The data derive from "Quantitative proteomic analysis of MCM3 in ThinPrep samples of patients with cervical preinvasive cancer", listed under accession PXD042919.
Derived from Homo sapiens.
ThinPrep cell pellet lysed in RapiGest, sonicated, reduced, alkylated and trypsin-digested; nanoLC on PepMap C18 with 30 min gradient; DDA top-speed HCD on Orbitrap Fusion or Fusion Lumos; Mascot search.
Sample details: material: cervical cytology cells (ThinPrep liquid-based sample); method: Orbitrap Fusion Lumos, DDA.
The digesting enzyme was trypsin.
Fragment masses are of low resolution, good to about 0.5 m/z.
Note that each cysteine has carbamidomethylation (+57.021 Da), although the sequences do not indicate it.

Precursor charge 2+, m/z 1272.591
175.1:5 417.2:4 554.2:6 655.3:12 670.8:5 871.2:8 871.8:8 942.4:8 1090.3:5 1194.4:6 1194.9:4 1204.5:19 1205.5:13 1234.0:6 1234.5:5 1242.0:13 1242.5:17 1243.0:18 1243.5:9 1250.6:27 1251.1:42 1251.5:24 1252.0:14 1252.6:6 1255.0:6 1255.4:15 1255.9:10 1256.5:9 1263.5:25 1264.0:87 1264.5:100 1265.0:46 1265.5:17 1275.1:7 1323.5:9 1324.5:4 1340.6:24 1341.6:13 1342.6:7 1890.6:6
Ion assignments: 175.1 [y1], 554.2 [y5], 655.3 [y6], 670.8 [y12^2], 871.2 [y16^2], 942.4 [y9], 1194.4 [y11-H2O], 1204.5 [b11], 1205.5 [b11 iso1], 1264.0 [parent-H2O^2], 1264.5 [parent-NH3^2], 1323.5 [y12-NH3], 1324.5 [y12-NH3 iso1], 1340.6 [y12], 1341.6 [y12 iso1]
Call: TSKQTQEATNDQNRGTETHGQGR
Match confidence: fairly confident, 90%
Alternative assignments: none found
PTMs: none; Formula: C98H162N38O42; Calculated monoisotopic mass: 2543.1709 Da; Matched intensity: 48%; Bond coverage: 6 of 22; Source protein: Cornulin (CRNN, Q9UBG3); Position in protein: 253-275; Stretches of unproven order: T1-E7, A8-D11, Q12-R14, G15-E17, H19-G22